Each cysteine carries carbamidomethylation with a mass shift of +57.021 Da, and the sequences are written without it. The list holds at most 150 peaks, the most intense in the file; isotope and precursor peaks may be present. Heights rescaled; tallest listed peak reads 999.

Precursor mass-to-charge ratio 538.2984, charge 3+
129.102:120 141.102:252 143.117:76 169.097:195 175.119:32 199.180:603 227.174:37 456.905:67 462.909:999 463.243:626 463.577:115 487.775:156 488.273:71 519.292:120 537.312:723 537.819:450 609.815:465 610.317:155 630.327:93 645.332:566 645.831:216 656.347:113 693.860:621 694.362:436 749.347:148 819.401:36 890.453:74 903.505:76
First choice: LIPAGTGLAYHSERK, 99%
Modifications: none
Formula: C72H117N21O21
Source protein: DNA-directed RNA polymerase subunit beta' (rpoC, Q88QP1)
Location: 1356-1370
Taxon: Pseudomonas putida
Order taken from the database: G5-L8, S12-K15
Annotated peaks:
y4	519.292
y5	656.347
y6	819.401
y7	890.453
y11^2	609.815
y12^2	645.332
y13^2	693.860
y13^3	462.909
b2	227.174
y1-H2O	129.102
a2	199.180
int(PA-CO)	141.102
int(PA)	169.097
y13^3+i	463.243
y13^3+2i	463.577
y11^2+i	610.317
y12^2+i	645.831
y13^2+i	694.362

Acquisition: The biological material was derived from Pseudomonas putida KT2440. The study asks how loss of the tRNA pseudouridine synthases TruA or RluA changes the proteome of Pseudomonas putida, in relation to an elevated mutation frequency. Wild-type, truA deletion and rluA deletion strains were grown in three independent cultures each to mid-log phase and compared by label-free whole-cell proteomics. Conditions of this sample: strain: PaW85 (KT2440 isogenic); material: whole cells; genotype: wild type; medium: M9 glucose + casamino acids; time: mid-log phase. The peptides result from digestion with trypsin. Spectra from LTQ Orbitrap XL.